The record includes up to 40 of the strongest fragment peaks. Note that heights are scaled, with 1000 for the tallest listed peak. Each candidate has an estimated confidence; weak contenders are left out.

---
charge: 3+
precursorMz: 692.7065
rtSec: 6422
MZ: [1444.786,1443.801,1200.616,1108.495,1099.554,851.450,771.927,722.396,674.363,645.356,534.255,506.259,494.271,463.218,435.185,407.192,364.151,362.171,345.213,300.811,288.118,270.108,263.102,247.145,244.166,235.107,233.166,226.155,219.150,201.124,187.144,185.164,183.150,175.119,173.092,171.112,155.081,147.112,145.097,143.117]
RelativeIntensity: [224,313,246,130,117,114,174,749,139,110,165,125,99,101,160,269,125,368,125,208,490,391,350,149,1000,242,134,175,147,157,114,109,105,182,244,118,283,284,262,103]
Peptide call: ATDFVVPGPGK[Carbamidomethyl]VEITYTPK [0.65]; else something else [0.35]
Annotated peaks:
- 145.097: a2
- 147.112: y1
- 155.081: b2-H2O
- 173.092: b2
- 219.150: FV-CO internal
- 226.155: y2-H2O
- 235.107: DF-CO internal
- 244.166: y2
- 247.145: FV internal
- 263.102: DF internal
- 270.108: b3-H2O
- 288.118: b3
- 345.213: y3
- 362.171: DFV internal
- 364.151: TDF internal
- 407.192: a4
- 435.185: b4
- 463.218: TDFV internal
- 494.271: PGPGK[Carbamidomethyl] internal
- 506.259: a5
- 534.255: b5
- 645.356: y11++
- 771.927: y14++
- 851.450: y7

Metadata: Sample from Rattus norvegicus. Recorded for this sample: strain: Sprague-Dawley; material: liver; treatment: none (standard diet alone); dose: 0 mg/kg body weight; medium: standard diet; time: 12 weeks. The proteins underwent trypsin digestion. The mass spectrometer used was Q Exactive, with HCD as the fragmentation method.